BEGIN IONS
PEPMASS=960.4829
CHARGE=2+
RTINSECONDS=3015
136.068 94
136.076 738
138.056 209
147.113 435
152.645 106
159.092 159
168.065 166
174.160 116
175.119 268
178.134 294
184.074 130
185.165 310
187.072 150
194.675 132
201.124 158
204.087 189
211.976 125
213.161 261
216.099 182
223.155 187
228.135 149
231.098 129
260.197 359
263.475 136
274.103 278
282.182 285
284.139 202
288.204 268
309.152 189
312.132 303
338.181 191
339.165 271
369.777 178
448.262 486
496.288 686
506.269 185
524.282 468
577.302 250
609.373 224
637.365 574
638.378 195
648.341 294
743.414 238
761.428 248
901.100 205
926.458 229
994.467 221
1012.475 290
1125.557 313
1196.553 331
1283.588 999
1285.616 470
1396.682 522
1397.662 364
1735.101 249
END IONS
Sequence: LVSSHLSSDAQFAEGMLK (prob. 99%)
PTMs: none
Bonds covered: 11 of 17
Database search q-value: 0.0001
Measured neutral mass: 1918.951 Da
What each peak is:
1283.588	y12+
496.288	a5+
637.365	b6+
1396.682	y13+
448.262	y4+
524.282	b5+
147.113	y1+
260.197	y2+
1196.553	y11+
1125.557	b11+
185.165	a2+
312.132	internal SSH
648.341	y6+
282.182	b3-H2O+
274.103	internal SDA
213.161	b2+
577.302	y5+
926.458	b9+
609.373	a6+
338.181	internal SHL
506.269	b5-H2O+
201.124	internal LS
187.072	internal DA

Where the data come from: Protease used: trypsin. Which fragmentation method? HCD.